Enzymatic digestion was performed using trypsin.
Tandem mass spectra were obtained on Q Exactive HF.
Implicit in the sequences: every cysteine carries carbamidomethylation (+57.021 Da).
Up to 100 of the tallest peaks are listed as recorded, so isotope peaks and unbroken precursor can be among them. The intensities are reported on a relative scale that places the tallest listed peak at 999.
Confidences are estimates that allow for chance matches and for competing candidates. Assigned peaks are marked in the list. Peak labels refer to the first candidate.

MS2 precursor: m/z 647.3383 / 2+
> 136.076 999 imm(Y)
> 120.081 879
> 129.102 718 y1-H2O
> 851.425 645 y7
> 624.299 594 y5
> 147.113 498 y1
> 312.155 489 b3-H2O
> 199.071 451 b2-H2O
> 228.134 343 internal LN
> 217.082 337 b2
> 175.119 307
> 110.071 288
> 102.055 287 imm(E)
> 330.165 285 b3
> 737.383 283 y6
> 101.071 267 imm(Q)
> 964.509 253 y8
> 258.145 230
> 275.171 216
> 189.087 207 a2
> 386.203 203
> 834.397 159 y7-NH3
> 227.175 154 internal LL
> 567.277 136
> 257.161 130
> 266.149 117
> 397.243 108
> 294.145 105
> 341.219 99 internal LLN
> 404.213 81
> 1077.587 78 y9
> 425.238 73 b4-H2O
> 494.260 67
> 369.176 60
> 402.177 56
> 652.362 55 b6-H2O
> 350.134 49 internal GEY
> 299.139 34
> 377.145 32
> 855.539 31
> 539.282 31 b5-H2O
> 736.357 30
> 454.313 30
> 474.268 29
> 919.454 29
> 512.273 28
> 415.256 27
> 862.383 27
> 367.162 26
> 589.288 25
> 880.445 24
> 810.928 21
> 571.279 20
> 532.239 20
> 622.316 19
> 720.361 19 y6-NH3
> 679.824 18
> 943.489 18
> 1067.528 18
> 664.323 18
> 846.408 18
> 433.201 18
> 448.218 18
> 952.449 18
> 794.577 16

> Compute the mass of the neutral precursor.
The expression (m/z − 1.00728) × 2 evaluates to 1292.662 Da.

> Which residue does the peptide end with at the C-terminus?
The residue is lysine (K).

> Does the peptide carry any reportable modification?
Modifications to report: none.

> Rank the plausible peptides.
1. TDLLNLQGEYK (fairly high)

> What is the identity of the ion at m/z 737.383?
m/z 737.383 represents y6, namely the last 6 residues (LQGEYK), charge 1+.

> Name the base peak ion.
m/z 136.076: imm(Y), the immonium ion of tyrosine.